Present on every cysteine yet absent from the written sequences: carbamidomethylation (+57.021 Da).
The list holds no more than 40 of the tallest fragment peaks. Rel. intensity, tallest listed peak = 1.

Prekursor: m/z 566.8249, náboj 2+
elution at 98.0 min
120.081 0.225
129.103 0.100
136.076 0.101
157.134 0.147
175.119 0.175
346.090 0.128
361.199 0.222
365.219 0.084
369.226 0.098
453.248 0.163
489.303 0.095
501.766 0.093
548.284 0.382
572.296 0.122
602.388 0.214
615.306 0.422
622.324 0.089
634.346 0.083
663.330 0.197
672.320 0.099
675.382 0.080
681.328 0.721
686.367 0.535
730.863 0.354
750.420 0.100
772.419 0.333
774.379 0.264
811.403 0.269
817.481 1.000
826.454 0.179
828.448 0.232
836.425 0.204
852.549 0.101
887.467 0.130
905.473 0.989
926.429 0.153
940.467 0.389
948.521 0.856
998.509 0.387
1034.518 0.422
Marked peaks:
489.303 y4
602.388 y5 +L
817.481 y7 +SQ
948.521 y8 +M
129.103 y1-18
157.134 a2
ID: ALMSQLQTLK
How sure: good
Modifications: none
Molecular formula: C49H89N13O15S
Explained intensity: 22%
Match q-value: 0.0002
Taxon: Toxoplasma gondii
Measured neutral mass: 1131.635 Da

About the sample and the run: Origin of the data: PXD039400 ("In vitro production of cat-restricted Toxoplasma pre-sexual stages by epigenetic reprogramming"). The study covers Homo sapiens and Toxoplasma gondii RH. Sample conditions: strain: RH AP2XII-1 mAID / AP2XI-2 mAID; material: infected human foreskin fibroblast cells; genotype: AP2XII-1 and AP2XI-2 conditional double knockdown (auxin-inducible degron); treatment: indole-3-acetic acid (AP2 depletion); time: 48 h; medium: DMEM with 10% fetal bovine serum. Digestion: trypsin. Data were collected on Q Exactive HF.